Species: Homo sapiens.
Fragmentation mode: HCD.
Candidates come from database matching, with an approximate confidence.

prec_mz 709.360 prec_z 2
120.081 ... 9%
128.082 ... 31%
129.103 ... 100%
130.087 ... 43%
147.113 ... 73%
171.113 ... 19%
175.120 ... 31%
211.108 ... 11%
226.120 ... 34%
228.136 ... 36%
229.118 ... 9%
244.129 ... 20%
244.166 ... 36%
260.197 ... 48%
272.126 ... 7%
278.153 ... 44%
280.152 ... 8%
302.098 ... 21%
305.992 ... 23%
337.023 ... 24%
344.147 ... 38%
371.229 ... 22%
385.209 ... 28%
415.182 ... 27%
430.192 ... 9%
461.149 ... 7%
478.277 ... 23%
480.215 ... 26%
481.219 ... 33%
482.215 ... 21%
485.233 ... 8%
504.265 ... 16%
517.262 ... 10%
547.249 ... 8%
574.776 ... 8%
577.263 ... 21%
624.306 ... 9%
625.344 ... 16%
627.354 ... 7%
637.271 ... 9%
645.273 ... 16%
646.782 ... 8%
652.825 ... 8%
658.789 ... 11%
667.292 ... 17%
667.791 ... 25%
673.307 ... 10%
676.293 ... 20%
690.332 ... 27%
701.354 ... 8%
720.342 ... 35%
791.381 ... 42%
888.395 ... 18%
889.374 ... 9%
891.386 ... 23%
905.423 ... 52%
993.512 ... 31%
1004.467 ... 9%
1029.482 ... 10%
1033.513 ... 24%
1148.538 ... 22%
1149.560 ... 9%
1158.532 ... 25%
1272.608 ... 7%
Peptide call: LGVDKNASEDEIK
Chance of being right: 0.99
Explained intensity: 44% | Bonds covered: 11 of 12 | Source protein: DnaJ homolog subfamily C member 7 (DNAJC7, Q99615) | Position in protein: 386-398 | Neutral mass: 1416.705 Da
Matched peaks:
147.113 → y1
260.197 → y2
504.265 → y4
720.342 → y6
791.381 → y7
905.423 → y8
1033.513 → y9
517.262 → y9++
1148.538 → y10
574.776 → y10++
624.306 → y11++
652.825 → y12++
171.113 → b2
385.209 → b4
627.354 → b6
1029.482 → b10
1158.532 → b11
129.103 → y1-H2O
130.087 → y1-NH3
371.229 → y3-H2O
888.395 → y8-NH3
272.126 → int(GVD)
461.149 → int(SEDE)